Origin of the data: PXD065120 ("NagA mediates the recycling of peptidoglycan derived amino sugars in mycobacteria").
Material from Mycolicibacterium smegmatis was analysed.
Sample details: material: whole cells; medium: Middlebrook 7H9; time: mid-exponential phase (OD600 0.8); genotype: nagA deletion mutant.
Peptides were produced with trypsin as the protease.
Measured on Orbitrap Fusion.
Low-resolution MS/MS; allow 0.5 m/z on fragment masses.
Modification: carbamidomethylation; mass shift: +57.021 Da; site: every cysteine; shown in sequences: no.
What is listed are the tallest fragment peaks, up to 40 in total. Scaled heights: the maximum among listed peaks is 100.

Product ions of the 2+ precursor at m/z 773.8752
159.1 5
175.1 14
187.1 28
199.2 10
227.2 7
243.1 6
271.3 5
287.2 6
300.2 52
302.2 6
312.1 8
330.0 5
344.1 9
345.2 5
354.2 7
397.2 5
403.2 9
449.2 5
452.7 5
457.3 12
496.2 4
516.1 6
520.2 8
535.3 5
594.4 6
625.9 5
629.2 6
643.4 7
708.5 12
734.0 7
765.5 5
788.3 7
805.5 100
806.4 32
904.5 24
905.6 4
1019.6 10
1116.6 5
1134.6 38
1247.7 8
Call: GELIDDVPGMAHHR, 99%
Formula: C65H103N21O21S | Calculated monoisotopic mass: 1545.7358 Da | Explained intensity: 73% | Bond coverage: 10 of 13 | From protein: NAD(P)H dehydrogenase (quinone) (MSMEG_1735, A0QT69) | Measured neutral mass: 1545.736 Da | Order not fixed by the main ion series: G1-E2, G9-A11
Assigned peaks: 159.1 a2+; 175.1 y1+; 187.1 b2+; 300.2 b3+; 312.1 y2+; 403.2 y7++; 449.2 y3+; 452.7 y8++; 643.4 b6+; 708.5 y6+; 788.3 y7-NH3+; 805.5 y7+; 806.4 y7+ isotope; 904.5 y8+; 905.6 y8+ isotope; 1019.6 y9+; 1116.6 y10-H2O+; 1134.6 y10+; 1247.7 y11+